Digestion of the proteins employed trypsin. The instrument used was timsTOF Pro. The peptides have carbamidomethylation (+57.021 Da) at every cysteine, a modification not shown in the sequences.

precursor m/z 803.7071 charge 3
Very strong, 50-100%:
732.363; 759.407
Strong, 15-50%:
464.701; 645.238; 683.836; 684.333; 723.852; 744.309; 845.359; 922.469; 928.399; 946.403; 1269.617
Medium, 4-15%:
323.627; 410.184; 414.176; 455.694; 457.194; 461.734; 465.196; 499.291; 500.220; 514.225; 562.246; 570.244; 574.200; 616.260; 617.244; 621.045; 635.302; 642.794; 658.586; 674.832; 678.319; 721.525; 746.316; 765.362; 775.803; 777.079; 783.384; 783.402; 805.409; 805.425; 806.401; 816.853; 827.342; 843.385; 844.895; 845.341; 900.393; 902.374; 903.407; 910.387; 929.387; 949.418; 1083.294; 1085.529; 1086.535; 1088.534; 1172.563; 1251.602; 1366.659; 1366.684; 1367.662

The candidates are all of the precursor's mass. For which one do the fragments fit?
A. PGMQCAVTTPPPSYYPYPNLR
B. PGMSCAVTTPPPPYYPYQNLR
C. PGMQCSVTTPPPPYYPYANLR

Candidate A, PGMQCAVTTPPPSYYPYPNLR. Matches (b and y ions) = 15 for A, 0 for B and 2 for C.

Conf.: very high
Fragment assignments:
* 499.291 = y4
* 759.407 = y6
* 922.469 = y7
* 461.734 = y7(2+)
* 1085.529 = y8
* 1172.563 = y9
* 1269.617 = y10
* 1366.659 = y11
* 683.836 = y11(2+)
* 732.363 = y12(2+)
* 414.176 = b4
* 574.200 = b5
* 645.238 = b6
* 744.309 = b7
* 845.359 = b8
* 946.403 = b9
* 1251.602 = y10-H2O
* 674.832 = y11-H2O(2+)
* 723.852 = y12-NH3(2+)
* 827.342 = b8-H2O
* 928.399 = b9-H2O
* 929.387 = b9-NH3
* 617.244 = a6
* 684.333 = y11(2+)+i
* 1086.535 = y8+i
* 1367.662 = y11+i